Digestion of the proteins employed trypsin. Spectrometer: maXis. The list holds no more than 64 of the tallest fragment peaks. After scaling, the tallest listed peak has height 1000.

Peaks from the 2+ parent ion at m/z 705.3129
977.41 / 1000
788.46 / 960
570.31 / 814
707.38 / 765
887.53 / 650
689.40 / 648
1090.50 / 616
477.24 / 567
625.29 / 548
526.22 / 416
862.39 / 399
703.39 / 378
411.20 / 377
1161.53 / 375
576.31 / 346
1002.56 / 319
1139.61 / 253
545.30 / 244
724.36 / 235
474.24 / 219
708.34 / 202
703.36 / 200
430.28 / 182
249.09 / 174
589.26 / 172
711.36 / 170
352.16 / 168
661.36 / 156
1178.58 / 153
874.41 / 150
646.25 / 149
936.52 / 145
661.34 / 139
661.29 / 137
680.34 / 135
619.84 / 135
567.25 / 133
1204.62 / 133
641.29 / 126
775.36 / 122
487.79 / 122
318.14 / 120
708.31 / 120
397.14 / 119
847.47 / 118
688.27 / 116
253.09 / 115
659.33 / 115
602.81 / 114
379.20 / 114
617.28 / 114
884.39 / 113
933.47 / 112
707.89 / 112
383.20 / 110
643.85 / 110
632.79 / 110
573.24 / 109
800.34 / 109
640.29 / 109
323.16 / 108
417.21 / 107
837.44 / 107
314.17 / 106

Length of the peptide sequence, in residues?
Its length is 13 residues.

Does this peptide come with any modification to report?
Yes. On the peptide: oxidation on M1.

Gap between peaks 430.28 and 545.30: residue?
Measured gap 115.02 versus residue mass 115.03: a match to aspartate (D).

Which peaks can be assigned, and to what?
- 430.28: y4
- 545.30: y5
- 775.36: y7
- 862.39: y8
- 977.41: y9
- 1090.50: y10
- 1161.53: y11
- 249.09: b2

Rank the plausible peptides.
#1 M[Oxidation]TAIDSDDDGVVR (99%)

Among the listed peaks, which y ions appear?
y4, y5, y7, y8, y9, y10 and y11.

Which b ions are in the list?
b2.